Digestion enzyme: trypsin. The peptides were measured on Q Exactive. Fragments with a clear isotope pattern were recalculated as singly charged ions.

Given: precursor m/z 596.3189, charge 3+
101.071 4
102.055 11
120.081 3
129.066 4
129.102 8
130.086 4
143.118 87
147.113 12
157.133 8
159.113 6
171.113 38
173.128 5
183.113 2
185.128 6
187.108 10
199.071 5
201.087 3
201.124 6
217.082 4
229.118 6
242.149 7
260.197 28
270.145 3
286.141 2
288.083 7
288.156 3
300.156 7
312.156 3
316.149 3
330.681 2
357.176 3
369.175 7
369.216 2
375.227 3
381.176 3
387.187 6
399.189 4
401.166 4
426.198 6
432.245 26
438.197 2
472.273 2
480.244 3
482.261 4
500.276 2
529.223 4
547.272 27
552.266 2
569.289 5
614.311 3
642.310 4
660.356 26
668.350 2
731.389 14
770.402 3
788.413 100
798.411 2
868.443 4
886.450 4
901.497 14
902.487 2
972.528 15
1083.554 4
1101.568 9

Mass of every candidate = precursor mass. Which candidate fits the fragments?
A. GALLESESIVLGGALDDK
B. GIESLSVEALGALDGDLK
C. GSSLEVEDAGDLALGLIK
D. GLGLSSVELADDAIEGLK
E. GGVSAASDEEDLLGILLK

The answer is B. b and y ions that find a matching peak: 4 for A, 17 for B, 2 for C, 4 for D and 2 for E.

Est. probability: 0.99
Identified fragments: 147.113 -> y1 | 260.197 -> y2 | 375.227 -> y3 | 432.245 -> y4 | 547.272 -> y5 | 660.356 -> y6 | 330.681 -> y6++ | 731.389 -> y7 | 788.413 -> y8 | 901.497 -> y9 | 972.528 -> y10 | 1101.568 -> y11 | 171.113 -> b2 | 300.156 -> b3 | 387.187 -> b4 | 500.276 -> b5 | 886.450 -> b9 | 129.102 -> y1-H2O | 130.086 -> y1-NH3 | 770.402 -> y8-H2O | 369.175 -> b4-H2O | 482.261 -> b5-H2O | 569.289 -> b6-H2O | 868.443 -> b9-H2O | 143.118 -> a2 | 472.273 -> a5 | 101.071 -> GA-CO internal | 129.066 -> GA internal | 157.133 -> AL-CO internal | 159.113 -> SV-CO internal | 173.128 -> SL-CO internal | 183.113 -> SL-H2O internal | 185.128 -> AL internal | 187.108 -> SV internal | 199.071 -> ES-H2O internal | 201.087 -> EA internal | 201.124 -> SL internal | 217.082 -> ES internal | 229.118 -> VE internal | 242.149 -> ALG internal | 270.145 -> SLS-H2O internal | 286.141 -> LDG internal | 288.083 -> DGD internal | 288.156 -> SLS internal | 316.149 -> SVE internal | 357.176 -> GALD internal | 401.166 -> LDGD internal | 102.055 -> E immonium